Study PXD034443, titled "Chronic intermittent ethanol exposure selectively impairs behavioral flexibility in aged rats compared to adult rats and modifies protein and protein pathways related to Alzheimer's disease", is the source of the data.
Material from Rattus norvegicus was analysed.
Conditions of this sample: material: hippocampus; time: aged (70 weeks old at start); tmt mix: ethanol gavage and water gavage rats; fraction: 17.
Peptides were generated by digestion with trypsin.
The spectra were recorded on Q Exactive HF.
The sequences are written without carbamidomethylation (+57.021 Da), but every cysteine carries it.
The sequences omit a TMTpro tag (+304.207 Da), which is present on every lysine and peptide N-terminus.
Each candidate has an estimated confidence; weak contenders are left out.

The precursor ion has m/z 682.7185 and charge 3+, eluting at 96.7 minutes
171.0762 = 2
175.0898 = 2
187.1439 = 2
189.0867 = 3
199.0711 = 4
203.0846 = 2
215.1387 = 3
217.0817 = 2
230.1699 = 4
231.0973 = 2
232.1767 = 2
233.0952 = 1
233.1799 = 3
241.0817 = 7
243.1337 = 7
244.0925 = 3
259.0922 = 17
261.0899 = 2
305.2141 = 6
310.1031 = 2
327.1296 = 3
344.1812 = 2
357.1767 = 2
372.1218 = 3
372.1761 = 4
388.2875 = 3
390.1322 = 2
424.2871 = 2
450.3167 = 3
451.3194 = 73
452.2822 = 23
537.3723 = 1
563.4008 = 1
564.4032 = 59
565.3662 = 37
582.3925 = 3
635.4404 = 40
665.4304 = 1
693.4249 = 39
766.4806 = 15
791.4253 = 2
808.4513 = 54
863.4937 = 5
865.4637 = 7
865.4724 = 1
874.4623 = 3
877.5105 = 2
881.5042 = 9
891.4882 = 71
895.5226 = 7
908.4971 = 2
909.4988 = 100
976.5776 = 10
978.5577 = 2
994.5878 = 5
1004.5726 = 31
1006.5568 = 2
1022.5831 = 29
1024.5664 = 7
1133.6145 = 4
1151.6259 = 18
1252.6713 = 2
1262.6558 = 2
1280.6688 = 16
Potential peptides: {"FLQDTIEEMALK": "99%"}
Modified residues: only the fixed ones
Molecular formula: C80[13C]14H154N16[15N]4O27S
Monoisotopic mass: 2045.1364 Da
Protein: Mitochondrial proton/calcium exchanger protein (Letm1, Q5XIN6)
Organism: Rattus norvegicus
Neutral mass: 2045.134 Da
Order not fixed by the main ion series: none
Fragment assignments:
171.0762 = 2 ?
175.0898 = 2 int MA-CO
187.1439 = 2 int TI-CO
189.0867 = 3 int DT-CO
199.0711 = 4 int DT-H2O
203.0846 = 2 int MA
215.1387 = 3 int TI
217.0817 = 2 int DT
230.1699 = 4 ?
231.0973 = 2 int EE-CO
232.1767 = 2 ?
233.0952 = 1 int EM-CO
233.1799 = 3 ?
241.0817 = 7 int EE-H2O
243.1337 = 7 int IE
244.0925 = 3 int QD
259.0922 = 17 int EE
261.0899 = 2 int EM
305.2141 = 6 intact tag
310.1031 = 2 ?
327.1296 = 3 ?
344.1812 = 2 int TIE
357.1767 = 2 int LQD
372.1218 = 3 int EEM-H2O
372.1761 = 4 int IEE
388.2875 = 3 ?
390.1322 = 2 int EEM
424.2871 = 2 a(1)
450.3167 = 3 ?
451.3194 = 73 y(1)
452.2822 = 23 b(1)
537.3723 = 1 a(2)
563.4008 = 1 ?
564.4032 = 59 y(2)
565.3662 = 37 b(2)
582.3925 = 3 ?
635.4404 = 40 y(3)
665.4304 = 1 a(3)
693.4249 = 39 b(3)
766.4806 = 15 y(4)
791.4253 = 2 b(4)-NH3
808.4513 = 54 b(4)
863.4937 = 5 ?
865.4637 = 7 ?
865.4724 = 1 ?
874.4623 = 3 ?
877.5105 = 2 y(5)-H2O
881.5042 = 9 a(5)
891.4882 = 71 b(5)-H2O
895.5226 = 7 y(5)
908.4971 = 2 ?
909.4988 = 100 b(5)
976.5776 = 10 ?
978.5577 = 2 ?
994.5878 = 5 a(6)
1004.5726 = 31 b(6)-H2O
1006.5568 = 2 y(6)-H2O
1022.5831 = 29 b(6)
1024.5664 = 7 y(6)
1133.6145 = 4 b(7)-H2O
1151.6259 = 18 b(7)
1252.6713 = 2 a(8)
1262.6558 = 2 b(8)-H2O
1280.6688 = 16 b(8)